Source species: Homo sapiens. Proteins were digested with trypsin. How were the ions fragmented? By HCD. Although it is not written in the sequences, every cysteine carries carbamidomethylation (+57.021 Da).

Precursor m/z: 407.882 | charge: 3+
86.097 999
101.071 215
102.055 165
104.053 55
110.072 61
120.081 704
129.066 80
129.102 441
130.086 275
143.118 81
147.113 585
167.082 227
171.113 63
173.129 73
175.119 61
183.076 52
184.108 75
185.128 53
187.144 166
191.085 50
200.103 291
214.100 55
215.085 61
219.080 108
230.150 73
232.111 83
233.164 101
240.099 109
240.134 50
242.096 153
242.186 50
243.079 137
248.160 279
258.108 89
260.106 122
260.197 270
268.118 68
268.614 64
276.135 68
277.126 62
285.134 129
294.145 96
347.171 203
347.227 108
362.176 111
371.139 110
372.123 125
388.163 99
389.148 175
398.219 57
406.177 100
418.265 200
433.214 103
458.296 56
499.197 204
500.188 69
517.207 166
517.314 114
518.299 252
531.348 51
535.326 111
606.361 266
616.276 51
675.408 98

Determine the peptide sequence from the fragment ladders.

Precursor: m/z 407.882; charge: 3+; neutral mass: 1220.624 Da.

The y ions, taken from the C-terminus, build up from water plus a proton (19.018):
y1 147.113: +128.095 = K
y2 260.197: +113.084 = L/I
y4 535.326: +275.129 = a gap that fits F + Q, or K + M(+15.99) (order open)
y5 606.361: +71.035 = A
End of the y ladder to MH+: 615.27 = a gap, left open

From the N-terminus, the b series, with one proton (1.007) as its origin:
b2 260.106: +259.099 = a gap that fits C(+57.02) + V, or M + Q (order open)
b3 389.148: +129.042 = E
b4 517.207: +128.059 = Q
b5 616.276: +99.069 = V

What the steps support is (259.099 Da)EQVA(275.129 Da)LK; they leave the rest open. Mass does not tell L from I, so L stands for either.

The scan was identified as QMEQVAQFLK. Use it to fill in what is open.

- QM: calculated 259.099, observed 259.099
- QF: calculated 275.127, observed 275.129
Total: 1220.622 Da calculated, 1220.624 Da from the precursor.

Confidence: confident
Interpreted peaks:
| m/z | ion |
|---|---|
| 147.113 | y1 |
| 260.197 | y2 |
| 535.326 | y4 |
| 606.361 | y5 |
| 260.106 | b2 |
| 389.148 | b3 |
| 517.207 | b4 |
| 616.276 | b5 |
| 129.102 | y1-H2O |
| 130.086 | y1-NH3 |
| 242.186 | y2-H2O |
| 517.314 | y4-H2O |
| 518.299 | y4-NH3 |
| 242.096 | b2-H2O |
| 243.079 | b2-NH3 |
| 371.139 | b3-H2O |
| 372.123 | b3-NH3 |
| 499.197 | b4-H2O |
| 101.071 | a1 |
| 232.111 | a2 |
| 143.118 | int(VA-CO) |
| 171.113 | int(VA) |
| 200.103 | int(AQ) |
| 240.099 | int(EQ-H2O) |
| 258.108 | int(EQ) |
| 276.135 | int(QF) |
| 347.171 | int(AQF) |
| 86.097 | L/I immonium |
| 102.055 | E immonium |
| 104.053 | M immonium |
| 120.081 | F immonium |